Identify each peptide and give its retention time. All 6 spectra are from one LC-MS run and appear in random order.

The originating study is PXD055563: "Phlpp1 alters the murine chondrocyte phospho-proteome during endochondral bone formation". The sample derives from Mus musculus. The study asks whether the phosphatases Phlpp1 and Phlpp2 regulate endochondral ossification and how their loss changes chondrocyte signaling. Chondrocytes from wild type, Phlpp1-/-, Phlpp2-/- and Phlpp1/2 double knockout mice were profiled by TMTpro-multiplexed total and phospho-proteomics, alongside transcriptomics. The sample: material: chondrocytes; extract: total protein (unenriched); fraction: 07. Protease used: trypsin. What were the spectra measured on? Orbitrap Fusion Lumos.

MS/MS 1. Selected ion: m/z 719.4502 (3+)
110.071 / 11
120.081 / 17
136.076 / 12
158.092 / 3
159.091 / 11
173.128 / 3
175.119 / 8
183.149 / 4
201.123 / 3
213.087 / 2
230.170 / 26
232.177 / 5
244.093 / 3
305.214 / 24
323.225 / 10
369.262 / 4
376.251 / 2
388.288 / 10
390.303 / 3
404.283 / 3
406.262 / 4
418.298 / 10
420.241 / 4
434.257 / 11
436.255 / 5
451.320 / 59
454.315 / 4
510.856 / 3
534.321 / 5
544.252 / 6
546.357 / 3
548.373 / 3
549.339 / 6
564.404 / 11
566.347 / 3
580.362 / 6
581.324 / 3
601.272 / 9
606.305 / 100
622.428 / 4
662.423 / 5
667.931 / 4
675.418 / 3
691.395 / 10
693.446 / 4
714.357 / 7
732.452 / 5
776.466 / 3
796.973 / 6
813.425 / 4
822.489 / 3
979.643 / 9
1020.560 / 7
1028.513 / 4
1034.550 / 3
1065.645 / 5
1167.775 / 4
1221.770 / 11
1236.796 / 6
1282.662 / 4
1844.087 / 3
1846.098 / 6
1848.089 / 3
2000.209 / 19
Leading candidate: (tmtpro)-K(tmtpro)LELELEELK(tmtpro)
ID confidence: 99%
Peaks accounted for: y1 451.32, whole tag 305.21, y2 564.40, b5 1221.77, b3 979.64, b8^2+ 796.97, y8^3+ 436.26, b7^2+ 732.45, b6^2+ 667.93, b1^2+ 369.26, y3 693.45, y4 822.49
RT: 101.6 min

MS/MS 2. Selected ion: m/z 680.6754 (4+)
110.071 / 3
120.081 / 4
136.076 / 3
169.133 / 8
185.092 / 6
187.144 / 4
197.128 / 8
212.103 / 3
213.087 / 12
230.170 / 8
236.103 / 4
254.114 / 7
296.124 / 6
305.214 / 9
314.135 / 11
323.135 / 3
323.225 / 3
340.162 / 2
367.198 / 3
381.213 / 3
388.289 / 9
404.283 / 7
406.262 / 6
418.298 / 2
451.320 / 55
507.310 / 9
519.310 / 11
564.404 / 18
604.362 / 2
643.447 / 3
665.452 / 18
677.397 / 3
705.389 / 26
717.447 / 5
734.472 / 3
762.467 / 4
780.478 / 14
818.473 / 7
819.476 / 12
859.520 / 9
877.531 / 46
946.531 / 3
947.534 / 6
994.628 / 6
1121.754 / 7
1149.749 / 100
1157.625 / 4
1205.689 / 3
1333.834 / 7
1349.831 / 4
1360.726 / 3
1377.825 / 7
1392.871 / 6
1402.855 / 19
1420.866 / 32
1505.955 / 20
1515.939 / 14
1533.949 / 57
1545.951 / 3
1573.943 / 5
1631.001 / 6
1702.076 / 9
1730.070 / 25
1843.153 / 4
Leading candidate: (tmtpro)-TTPLK(tmtpro)PSSLPVIPDTIK(tmtpro)
ID confidence: 99%
Peaks accounted for: b5 1149.75, b9 1533.95, y1 451.32, y5 877.53, b8 1420.87, b11 1730.07, a9 1505.96, b8-H2O 1402.86, y2 564.40, y3 665.45, b9-H2O 1515.94, y4 780.48, int PD 213.09, int PDT 314.14, y5-H2O 859.52, whole tag 305.21, b2 507.31, a11 1702.08, int PV 197.13, int PV-CO 169.13, b7 1333.83, a5 1121.75, int PDT-H2O 296.12, int PS 185.09, a8 1392.87, b10 1631.00, b1 406.26, b4 717.45, y4-H2O 762.47, b12 1843.15, int PLK(tmtpro) 643.45, b3 604.36
RT: 100.2 min

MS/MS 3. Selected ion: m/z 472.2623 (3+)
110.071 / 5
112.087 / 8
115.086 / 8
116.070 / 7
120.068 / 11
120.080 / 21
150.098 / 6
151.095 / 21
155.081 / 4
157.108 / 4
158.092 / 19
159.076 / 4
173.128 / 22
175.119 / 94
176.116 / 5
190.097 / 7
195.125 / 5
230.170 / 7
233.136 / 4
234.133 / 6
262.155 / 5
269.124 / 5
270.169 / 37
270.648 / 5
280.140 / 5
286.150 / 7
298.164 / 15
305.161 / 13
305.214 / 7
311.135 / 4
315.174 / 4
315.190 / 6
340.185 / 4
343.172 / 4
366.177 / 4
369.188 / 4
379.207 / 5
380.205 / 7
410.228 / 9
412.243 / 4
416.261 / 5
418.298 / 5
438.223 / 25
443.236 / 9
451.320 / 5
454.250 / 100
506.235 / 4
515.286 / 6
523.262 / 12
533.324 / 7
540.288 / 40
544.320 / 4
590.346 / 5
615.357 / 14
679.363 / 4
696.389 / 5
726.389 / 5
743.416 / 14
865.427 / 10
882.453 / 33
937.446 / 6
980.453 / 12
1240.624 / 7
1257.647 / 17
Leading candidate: (tmtpro)-LDGERPGPNR
ID confidence: 99%
Peaks accounted for: y1 175.12, y5 540.29, y8 882.45, y1-NH3 158.09, y9-NH3 980.45, y5-NH3 523.26, y8-NH3 865.43, y4 443.24, imm(R-NH3) 112.09, whole tag 305.21, b2 533.32, b7^2+ 515.29, b3 590.35, y6 696.39, y5^2+ 270.65, b1 418.30, int GPN 269.12, y1-H2O 157.11, int GER 343.17, y6-NH3^2+ 340.19, y6-NH3 679.36, int PGPN 366.18, y3-NH3 369.19
RT: 34.0 min

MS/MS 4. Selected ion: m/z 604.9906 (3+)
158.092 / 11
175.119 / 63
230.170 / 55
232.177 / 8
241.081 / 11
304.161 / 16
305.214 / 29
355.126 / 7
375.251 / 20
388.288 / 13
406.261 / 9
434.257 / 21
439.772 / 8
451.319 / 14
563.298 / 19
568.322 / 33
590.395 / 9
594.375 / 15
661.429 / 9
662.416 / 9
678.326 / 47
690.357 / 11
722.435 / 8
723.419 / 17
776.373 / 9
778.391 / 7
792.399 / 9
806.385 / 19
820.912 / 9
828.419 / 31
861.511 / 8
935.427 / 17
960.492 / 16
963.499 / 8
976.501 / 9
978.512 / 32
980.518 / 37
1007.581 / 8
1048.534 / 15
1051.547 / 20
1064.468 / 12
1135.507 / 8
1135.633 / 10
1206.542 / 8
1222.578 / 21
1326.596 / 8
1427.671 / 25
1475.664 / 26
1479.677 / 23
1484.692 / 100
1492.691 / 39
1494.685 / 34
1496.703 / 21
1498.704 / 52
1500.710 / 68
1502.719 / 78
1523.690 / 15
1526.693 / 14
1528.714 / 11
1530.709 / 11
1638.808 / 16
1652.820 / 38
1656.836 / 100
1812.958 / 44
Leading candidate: (tmtpro)-EEDQEEAAK(tmtpro)R
ID confidence: 99%
Peaks accounted for: y1 175.12, b3 678.33, prec 1812.96, y7^2+ 568.32, whole tag 305.21, b1 434.26, y4^2+ 375.25, b4 806.39, b2 563.30, b5 935.43, b6 1064.47, y1-NH3 158.09, y9^2+ 690.36, y7 1135.63, y3-NH3 661.43, y2-NH3 590.40, a1 406.26, y5-NH3 861.51, b7 1135.51, b8 1206.54, y6 1007.58, y5^2+ 439.77, a4 778.39
RT: 31.1 min

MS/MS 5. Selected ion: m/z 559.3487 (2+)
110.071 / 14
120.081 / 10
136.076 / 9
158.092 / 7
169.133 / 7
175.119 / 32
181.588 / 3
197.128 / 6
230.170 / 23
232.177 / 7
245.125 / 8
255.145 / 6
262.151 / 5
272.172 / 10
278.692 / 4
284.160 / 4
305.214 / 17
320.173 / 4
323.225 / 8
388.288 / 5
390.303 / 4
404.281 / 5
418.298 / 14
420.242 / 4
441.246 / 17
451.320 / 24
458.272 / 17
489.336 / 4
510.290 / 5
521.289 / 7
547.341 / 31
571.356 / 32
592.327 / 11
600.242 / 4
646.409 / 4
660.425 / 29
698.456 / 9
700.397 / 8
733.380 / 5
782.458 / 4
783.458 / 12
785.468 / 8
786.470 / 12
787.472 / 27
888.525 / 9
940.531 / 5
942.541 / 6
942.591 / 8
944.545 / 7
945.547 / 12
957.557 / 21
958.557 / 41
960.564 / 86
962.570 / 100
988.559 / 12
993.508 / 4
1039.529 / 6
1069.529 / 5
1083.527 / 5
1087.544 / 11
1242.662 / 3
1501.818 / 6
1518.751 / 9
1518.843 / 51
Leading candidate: (tmtpro)-LEIPVSR
ID confidence: 99%
Peaks accounted for: y1 175.12, y5 571.36, b2 547.34, b3 660.43, y4-NH3 441.25, whole tag 305.21, y4 458.27, b1 418.30, y2-NH3 245.13, y6 700.40, y1-NH3 158.09, y2 262.15, a1 390.30, int PVS 284.16
RT: 75.7 min

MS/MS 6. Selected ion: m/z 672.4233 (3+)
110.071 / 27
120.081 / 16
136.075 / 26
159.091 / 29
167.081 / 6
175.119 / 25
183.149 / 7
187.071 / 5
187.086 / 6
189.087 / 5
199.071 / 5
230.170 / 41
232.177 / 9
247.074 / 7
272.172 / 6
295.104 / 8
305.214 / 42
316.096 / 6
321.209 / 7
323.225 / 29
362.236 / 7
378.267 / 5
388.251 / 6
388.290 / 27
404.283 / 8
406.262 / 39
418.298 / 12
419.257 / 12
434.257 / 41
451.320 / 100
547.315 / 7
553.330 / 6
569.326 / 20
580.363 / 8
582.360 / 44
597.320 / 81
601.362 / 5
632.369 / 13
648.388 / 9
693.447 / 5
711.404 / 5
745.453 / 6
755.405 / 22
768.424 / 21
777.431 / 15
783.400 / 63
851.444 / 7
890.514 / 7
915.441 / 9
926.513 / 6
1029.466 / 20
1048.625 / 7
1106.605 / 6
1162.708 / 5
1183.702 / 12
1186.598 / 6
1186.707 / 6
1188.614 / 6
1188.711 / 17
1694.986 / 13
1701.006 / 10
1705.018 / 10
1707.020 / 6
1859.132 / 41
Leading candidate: (tmtpro)-TLEEIK(tmtpro)LEK(tmtpro)
ID confidence: 99%
Peaks accounted for: y1 451.32, whole tag 305.21, b1 406.26, b4 777.43, b3 648.39, y2 580.36, b5 890.51, y3 693.45, a1 378.27
RT: 82.6 min